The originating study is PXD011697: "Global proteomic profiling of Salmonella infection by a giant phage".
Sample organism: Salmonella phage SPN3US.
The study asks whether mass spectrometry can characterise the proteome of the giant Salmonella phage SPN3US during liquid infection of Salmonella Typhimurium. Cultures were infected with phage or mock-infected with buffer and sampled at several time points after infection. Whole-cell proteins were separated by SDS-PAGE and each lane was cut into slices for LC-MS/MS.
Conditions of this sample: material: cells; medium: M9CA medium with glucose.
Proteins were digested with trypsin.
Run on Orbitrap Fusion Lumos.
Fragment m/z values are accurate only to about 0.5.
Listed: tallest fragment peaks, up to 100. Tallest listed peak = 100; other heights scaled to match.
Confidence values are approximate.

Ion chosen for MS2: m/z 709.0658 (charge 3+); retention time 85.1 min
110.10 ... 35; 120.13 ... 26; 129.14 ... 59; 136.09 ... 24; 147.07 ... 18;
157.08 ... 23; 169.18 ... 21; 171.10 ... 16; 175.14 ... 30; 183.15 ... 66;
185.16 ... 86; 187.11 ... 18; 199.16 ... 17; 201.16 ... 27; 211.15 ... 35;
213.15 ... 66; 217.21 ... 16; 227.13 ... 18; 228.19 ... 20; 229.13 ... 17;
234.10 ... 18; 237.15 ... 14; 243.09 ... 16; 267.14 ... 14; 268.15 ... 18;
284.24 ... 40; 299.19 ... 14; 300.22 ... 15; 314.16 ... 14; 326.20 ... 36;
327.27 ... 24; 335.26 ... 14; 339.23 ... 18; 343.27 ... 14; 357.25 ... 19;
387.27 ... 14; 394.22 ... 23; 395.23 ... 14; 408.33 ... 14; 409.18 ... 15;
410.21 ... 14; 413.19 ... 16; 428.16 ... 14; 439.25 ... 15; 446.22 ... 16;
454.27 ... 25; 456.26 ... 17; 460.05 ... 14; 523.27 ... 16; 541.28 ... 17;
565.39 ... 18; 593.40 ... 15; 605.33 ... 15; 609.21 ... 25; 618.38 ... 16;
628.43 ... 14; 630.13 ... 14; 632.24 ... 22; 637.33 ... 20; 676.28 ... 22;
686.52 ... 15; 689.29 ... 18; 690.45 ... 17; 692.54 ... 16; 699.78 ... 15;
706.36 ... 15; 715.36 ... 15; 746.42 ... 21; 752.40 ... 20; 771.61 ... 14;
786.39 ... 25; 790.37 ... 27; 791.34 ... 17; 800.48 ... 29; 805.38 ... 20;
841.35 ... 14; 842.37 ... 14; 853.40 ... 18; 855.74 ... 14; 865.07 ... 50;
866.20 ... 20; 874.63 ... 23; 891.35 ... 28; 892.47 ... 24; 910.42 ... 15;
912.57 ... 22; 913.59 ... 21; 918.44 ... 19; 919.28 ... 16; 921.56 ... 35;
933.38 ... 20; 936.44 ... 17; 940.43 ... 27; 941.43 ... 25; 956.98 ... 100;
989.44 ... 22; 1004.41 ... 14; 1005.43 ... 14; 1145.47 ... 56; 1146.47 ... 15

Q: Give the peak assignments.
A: y1 at 175.14 | y5 at 618.38 | y6 at 689.29 | y7 at 786.39 | y10 at 1145.47 | y11(2+) at 637.33 | y13(2+) at 715.36 | y15(2+) at 800.48 | y16(2+) at 865.07 | y17(2+) at 921.56 | y18(2+) at 956.98 | b2 at 213.15 | b3 at 284.24 | y1-18 at 157.08 | a2 at 185.16 | imm. F at 120.13 | y10 13C at 1146.47

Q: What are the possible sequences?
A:
1. LVALEGLGVKPDFPAVC[Carbamidomethyl]AIR (confidence 0.99)

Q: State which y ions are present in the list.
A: y1, y5, y6, y7, y10, y11, y13, y15, y16, y17 and y18.